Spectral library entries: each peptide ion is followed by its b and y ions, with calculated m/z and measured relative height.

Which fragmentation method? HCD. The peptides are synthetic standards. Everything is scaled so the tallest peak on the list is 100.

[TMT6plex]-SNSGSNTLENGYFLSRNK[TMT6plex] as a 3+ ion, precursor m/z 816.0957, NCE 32
664.370:100 "y9^2"
376.276:93 "y1"
1119.548:57 "b9"
1065.542:48 "y17^2"
877.421:46 "b7"
607.348:44 "y8^2"
965.005:43 "y15^2"
490.319:37 "y2"
990.505:37 "b8"
1036.006:31 "b17^2"
317.202:30 "b1"
1008.521:26 "y16^2"
993.604:24 "y6"
1327.732:24 "y9"
733.452:22 "y4"
936.494:22 "y14^2"
431.245:20 "b2"
728.891:20 "y10^2"
1213.689:20 "y8"
892.978:19 "y13^2"
662.331:17 "b5"
1233.591:17 "b10"
518.277:15 "b3"
835.957:13 "y12^2"
978.984:13 "b16^2"
575.299:11 "b4"
367.230:7 "y4^2"
423.772:7 "y5^2"
578.837:7 "y7^2"

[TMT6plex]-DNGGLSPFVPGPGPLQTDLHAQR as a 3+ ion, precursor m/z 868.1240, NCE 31
743.892:100 "y14^2"
773.399:48 "b6"
666.855:44 "y12^2"
1017.520:44 "b8"
1486.776:39 "y14"
1116.589:38 "b9"
686.367:17 "b5"
695.365:14 "y13^2"
624.358:12 "y5"
840.432:10 "y7"
1178.628:10 "y10"
589.817:8 "y10^2"
1389.723:8 "y13"
968.491:7 "y8"
1332.702:7 "y12"
511.274:5 "y4"
573.283:5 "b4"
618.328:5 "y11^2"
793.426:5 "y15^2"
1235.649:5 "y11"
374.215:4 "y3"
739.385:4 "y6"
1270.663:4 "b11"
175.119:3 "y1"
303.178:2 "y2"
345.197:2 "b1"
1081.575:2 "y9"
459.240:1 "b2"
516.262:1 "b3"
870.452:1 "b7"

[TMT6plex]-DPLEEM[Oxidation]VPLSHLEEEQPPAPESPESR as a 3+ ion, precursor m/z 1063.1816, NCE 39
1066.516:100 "y10"
345.197:88 "b1"
813.419:85 "b5"
684.377:54 "b4"
575.278:46 "y5"
801.374:44 "y7"
960.455:43 "b6"
969.464:39 "y9"
555.334:36 "b3"
262.151:35 "y2"
1059.523:34 "b7"
488.246:23 "y4"
175.119:16 "y1"
1581.703:12 "y14"
442.250:11 "b2"
1323.618:11 "y12"
1452.660:11 "y13"
872.411:10 "y8"
868.442:9 "b13^2"
1194.575:9 "y11"
1694.787:7 "y15"
533.762:6 "y10^2"
1356.692:6 "b10"
401.190:5 "y7^2"
704.321:5 "y6"
1269.660:5 "b9"
747.379:4 "b11^2"
391.194:2 "y3"
803.921:2 "b12^2"
1156.576:2 "b8"
1831.846:2 "y16"
1918.878:2 "y17"
932.964:1 "b14^2"

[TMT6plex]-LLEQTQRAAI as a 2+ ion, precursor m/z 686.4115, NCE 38
343.254:100 "b1"
1029.569:90 "y9"
549.827:84 "b7^2"
585.381:80 "b3"
713.440:65 "b4"
916.485:54 "y8"
456.338:51 "b2"
620.864:45 "b9^2"
787.442:44 "y7"
814.487:36 "b5"
659.383:20 "y6"
942.546:20 "b6"
203.139:15 "y2"
430.277:12 "y4"
558.336:12 "y5"
132.102:9 "y1"
515.288:5 "y9^2"
274.176:3 "y3"
1169.684:3 "b8"

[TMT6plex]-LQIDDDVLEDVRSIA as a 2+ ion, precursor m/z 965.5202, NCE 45
545.341:100 "y5"
343.254:60 "b1"
471.313:57 "b2"
929.478:49 "b6"
699.424:14 "b4"
814.451:13 "b5"
1028.546:11 "b7"
584.397:10 "b3"
1001.563:9 "y9"
446.272:8 "y4"
660.367:7 "y6"
1116.589:5 "y10"
1231.616:3 "y11"
203.139:2 "y2"
902.494:2 "y8"
1141.630:2 "b8"
1385.700:2 "b10"
290.171:1 "y3"
789.410:1 "y7"
1270.673:1 "b9"

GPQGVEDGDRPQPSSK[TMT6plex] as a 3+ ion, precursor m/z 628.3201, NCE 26
722.865:100 "y11^2"
800.910:93 "y13^2"
658.344:28 "y10^2"
772.399:22 "y12^2"
600.830:18 "y9^2"
864.939:16 "y14^2"
439.230:15 "b5"
647.393:11 "y4"
340.162:7 "b4"
618.784:7 "b12^2"
155.081:4 "b2"
283.140:3 "b3"
514.806:2 "y7^2"
568.273:2 "b6"
872.504:2 "y6"

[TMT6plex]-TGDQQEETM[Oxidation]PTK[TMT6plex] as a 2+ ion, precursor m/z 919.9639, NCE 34
503.266:100 "b3"
574.376:73 "y3"
376.276:33 "y1"
1017.469:19 "b7"
1118.516:18 "b8"
331.218:13 "b1"
759.383:11 "b5"
1265.552:9 "b9"
1336.662:8 "y9"
822.459:7 "y5"
388.239:5 "b2"
721.412:5 "y4"
951.502:5 "y6"
477.323:3 "y2"
1080.544:3 "y7"
1208.603:1 "y8"

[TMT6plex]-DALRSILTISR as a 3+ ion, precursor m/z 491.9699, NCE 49
175.119:100 "y1"
416.234:99 "b2"
345.197:74 "b1"
476.283:48 "y4"
529.318:47 "b3"
589.367:41 "y5"
343.213:31 "b4^2"
386.729:29 "b5^2"
443.271:28 "b6^2"
262.151:23 "y2"
789.483:23 "y7"
499.813:20 "b7^2"
565.356:20 "y10^2"
375.235:17 "y3"
702.451:12 "y6"
550.337:9 "b8^2"
395.245:3 "y7^2"
473.296:3 "y8^2"
885.536:3 "b6"
685.419:2 "b4"

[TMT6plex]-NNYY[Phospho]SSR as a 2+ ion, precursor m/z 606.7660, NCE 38
175.119:100 "y1"
621.319:56 "b3"
458.256:30 "b2"
344.213:29 "b1"
864.349:26 "b4"
951.381:15 "b5"
262.151:11 "y2"
869.319:11 "y6"
755.276:9 "y5"

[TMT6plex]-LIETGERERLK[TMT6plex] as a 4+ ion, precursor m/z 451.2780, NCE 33
406.577:100 "y8^3"
585.381:40 "b3"
456.338:31 "b2"
343.254:20 "b1"
376.276:12 "y1"
310.873:11 "y5^3"
438.584:11 "b9^3"
487.286:7 "y10^3"
489.360:7 "y2"
323.234:5 "y3^2"
579.322:4 "b8^2"
387.755:3 "y4^2"
372.894:2 "y7^3"
476.279:2 "b10^3"
514.801:2 "b7^2"
558.838:2 "y7^2"
609.362:2 "y8^2"
730.425:2 "y10^2"
245.184:1 "y2^2"
449.591:1 "y9^3"
465.806:1 "y5^2"
872.493:1 "b6"